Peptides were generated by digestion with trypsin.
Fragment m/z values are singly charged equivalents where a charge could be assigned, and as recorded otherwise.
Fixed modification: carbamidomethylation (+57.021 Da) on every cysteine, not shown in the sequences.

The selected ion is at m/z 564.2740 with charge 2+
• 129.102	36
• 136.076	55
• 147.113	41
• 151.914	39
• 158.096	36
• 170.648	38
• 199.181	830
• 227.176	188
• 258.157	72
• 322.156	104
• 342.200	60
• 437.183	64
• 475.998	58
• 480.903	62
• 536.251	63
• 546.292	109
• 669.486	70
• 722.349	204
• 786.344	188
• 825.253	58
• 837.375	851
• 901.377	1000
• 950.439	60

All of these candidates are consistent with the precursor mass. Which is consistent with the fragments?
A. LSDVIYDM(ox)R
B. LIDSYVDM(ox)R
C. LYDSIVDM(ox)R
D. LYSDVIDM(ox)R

Choice B (LIDSYVDM(ox)R).

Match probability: 99%
Fragment matches: 136.076 [imm(Y)], 199.181 [a2], 227.176 [b2], 258.157 [y2-CH4SO], 322.156 [y2], 342.200 [b3], 437.183 [y3], 536.251 [y4], 722.349 [y6-CH4SO], 786.344 [y6], 837.375 [y7-CH4SO], 901.377 [y7]